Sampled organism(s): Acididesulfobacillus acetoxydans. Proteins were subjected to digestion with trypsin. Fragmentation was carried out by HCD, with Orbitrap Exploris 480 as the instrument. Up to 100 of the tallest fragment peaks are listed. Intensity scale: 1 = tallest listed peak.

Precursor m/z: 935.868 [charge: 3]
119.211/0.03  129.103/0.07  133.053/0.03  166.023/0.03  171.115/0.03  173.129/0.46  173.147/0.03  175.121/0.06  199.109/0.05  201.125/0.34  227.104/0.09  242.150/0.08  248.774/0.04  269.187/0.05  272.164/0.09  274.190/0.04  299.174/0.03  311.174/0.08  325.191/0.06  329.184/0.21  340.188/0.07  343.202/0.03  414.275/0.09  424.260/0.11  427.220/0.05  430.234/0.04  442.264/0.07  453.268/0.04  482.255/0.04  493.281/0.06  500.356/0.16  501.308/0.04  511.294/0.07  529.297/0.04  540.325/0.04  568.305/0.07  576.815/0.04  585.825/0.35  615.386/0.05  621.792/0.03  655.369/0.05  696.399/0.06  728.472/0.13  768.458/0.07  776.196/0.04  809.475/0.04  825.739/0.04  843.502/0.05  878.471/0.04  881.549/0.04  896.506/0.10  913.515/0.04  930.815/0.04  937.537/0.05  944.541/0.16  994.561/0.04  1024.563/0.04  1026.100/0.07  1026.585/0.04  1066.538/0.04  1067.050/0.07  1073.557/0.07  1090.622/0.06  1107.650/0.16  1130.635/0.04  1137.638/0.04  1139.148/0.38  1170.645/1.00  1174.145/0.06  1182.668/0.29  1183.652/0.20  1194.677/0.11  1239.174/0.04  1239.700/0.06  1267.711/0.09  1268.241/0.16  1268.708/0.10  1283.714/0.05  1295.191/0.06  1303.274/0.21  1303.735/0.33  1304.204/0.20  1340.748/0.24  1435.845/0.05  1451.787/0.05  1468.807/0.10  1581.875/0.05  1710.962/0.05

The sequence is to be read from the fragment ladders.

For precursor m/z 935.868 and charge 3+: neutral mass 2804.582 Da.

Here is the y series, read from the C-terminus and starting from water plus a proton (19.018):
y1 175.121: +156.103 = R
y2 274.190: +99.069 = V
y4 500.356: +226.166 = a gap consistent with L/I + L/I
y5 615.386: +115.030 = D
y6 728.472: +113.086 = L/I
y7 843.502: +115.030 = D
y8 944.541: +101.039 = T
y10 1170.645: +226.104 = a gap that may be E + P (this step gives no order)
y11 1283.714: +113.069 = L/I
y12 1340.748: +57.034 = G
y13 1468.807: +128.059 = Q
y14 1581.875: +113.068 = L/I
Intact peptide (MH+) less the final y ion: 1223.71 = a gap that this step does not resolve

With a proton (1.007) as the starting point, the b ladder from the N-terminus reads:
b2 201.125: +200.118 = a gap that may be L/I + S, or T + V (this step gives no order)
b3 272.164: +71.039 = A
b4 329.184: +57.020 = G
b5 442.264: +113.080 = L/I
b6 529.297: +87.033 = S

Across the two ladders, b 529.297 to the complement of y 1581.875: 695.42 = a gap that this step does not resolve

From these steps alone: [200.118]AGLS[695.42]LQGL[226.104]TDLD[226.166]VR. Any L could be I.

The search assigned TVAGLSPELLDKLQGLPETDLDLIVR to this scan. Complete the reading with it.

200.118 Da is TV, whose residues add up to 200.116.
695.42 Da is PELLDK, whose residues add up to 695.385.
226.104 Da is PE, whose residues add up to 226.095.
226.166 Da is LI, whose residues add up to 226.168.
Peptide mass: 2804.554 Da (calculated).

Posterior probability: 0.99
Peak assignments:
1170.645	y10
173.129	a2
1139.148	y20(2+)
585.825	y10(2+)
201.125	b2
1182.668	y21(2+)
1340.748	y12
329.184	b4
944.541	y8
500.356	y4
728.472	y6
424.260	b5-18
1468.807	y13
414.275	a5
272.164	b3
227.104	internal-PE
1267.711	y23(2+)
311.174	b4-18
242.150	internal-LQ
1026.100	y18(2+)
442.264	b5
568.305	internal-PELLD
340.188	internal-PEL
511.294	b6-18
696.399	internal-PELLDK
175.121	y1
1090.622	y19(2+)
1174.145	y21-17(2+)
1581.875	y14
1283.714	y11
1451.787	y13-17
843.502	y7
427.220	internal-LSPE
199.109	internal-PE-28
615.386	y5
501.308	a6
1130.635	y20-17(2+)
529.297	b6
1239.174	y22(2+)
576.815	y10-18(2+)
809.475	b16-18(2+)
274.190	y2
171.115	internal-VA
299.174	internal-LQG